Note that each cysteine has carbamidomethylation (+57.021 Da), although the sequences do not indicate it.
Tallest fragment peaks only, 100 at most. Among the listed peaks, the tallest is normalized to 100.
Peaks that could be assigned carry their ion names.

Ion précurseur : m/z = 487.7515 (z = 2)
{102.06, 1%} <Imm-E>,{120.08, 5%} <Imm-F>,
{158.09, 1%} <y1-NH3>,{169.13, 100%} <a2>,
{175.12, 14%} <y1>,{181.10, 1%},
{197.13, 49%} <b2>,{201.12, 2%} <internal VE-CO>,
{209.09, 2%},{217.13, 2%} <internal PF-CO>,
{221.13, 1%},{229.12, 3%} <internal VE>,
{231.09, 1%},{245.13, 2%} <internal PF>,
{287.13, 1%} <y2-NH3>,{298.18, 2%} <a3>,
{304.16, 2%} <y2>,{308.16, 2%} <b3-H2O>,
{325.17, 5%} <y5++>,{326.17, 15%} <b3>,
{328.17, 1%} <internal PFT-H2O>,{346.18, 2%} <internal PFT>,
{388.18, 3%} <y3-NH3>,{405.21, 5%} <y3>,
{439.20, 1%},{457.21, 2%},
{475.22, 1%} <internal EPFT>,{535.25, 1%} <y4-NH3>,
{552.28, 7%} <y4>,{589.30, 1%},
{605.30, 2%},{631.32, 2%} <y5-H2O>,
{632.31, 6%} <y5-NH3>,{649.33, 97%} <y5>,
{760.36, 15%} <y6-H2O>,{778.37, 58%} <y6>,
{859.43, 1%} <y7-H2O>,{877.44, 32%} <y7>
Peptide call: PVEPFTER
Estimated probability: 0.99
Mods: none
Calculated mass: 973.4869 Da
Precursor error: +1.6 ppm
Intensity explained: 97%
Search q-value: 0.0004
Cleavage: one end was not made by the enzyme

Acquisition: The peptides come from proteins digested with trypsin. Mass spectrometer used: Orbitrap Exploris 480.